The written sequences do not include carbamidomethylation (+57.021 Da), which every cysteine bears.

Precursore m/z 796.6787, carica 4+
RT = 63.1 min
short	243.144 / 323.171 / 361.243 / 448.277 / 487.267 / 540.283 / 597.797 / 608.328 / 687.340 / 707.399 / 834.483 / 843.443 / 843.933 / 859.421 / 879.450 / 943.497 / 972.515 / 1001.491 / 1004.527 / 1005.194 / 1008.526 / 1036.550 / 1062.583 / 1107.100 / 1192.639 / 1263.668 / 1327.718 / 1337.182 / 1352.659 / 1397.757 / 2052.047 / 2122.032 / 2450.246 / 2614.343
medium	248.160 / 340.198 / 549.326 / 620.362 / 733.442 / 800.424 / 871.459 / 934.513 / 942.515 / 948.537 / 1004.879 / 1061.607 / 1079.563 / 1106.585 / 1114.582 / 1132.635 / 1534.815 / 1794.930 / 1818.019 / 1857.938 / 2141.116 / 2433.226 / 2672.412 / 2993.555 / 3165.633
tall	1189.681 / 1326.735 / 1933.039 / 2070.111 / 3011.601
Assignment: TAPNKFEALAAHDALVHAHGALNTLATSLTK
Probability: 99%
Mods: none
Calculated monoisotopic mass: 3182.6836 Da
Explained intensity: 72%
Cleavages seen: 22 of 30
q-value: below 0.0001
Source protein: fumarate hydratase (SMACR_05224, A0A8S8ZTA8)
Residues: 326-356
What each peak is: y2 (248.160), y3 (361.243), y4 (448.277), y5 (549.326), y6 (620.362), y7 (733.442), y8 (834.483), y9 (948.537), y10 (1061.607), y12 (1189.681), y13 (1326.735), y14 (1397.757), y15 (1534.815), y18 (1818.019), y19 (1933.039), y20 (2070.111), y21 (2141.116), y22^2 (1106.585), y26 (2672.412), y29 (3011.601), y29^3 (1004.527), b8 (859.421), b9 (972.515), b11 (1114.582), b18 (1857.938), b20 (2052.047), y21-NH3^2 (1062.583), y26-H2O^2 (1327.718), y29-H2O (2993.555), b24-H2O (2433.226), int. NK (243.144), int. PNK (340.198), int. PNKF (487.267), int. PNKFEA (687.340)

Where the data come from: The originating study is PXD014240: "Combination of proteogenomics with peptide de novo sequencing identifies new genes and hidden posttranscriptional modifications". The sample was prepared from Sordaria macrospora. Conditions of this sample: strain: R19027 (wild type); genotype: wild type; genome: PRJNA391581; material: mycelium; time: 7 days; medium: BMM liquid medium; method: trypsin digestion, pH 8. Enzyme used for proteolysis: trypsin.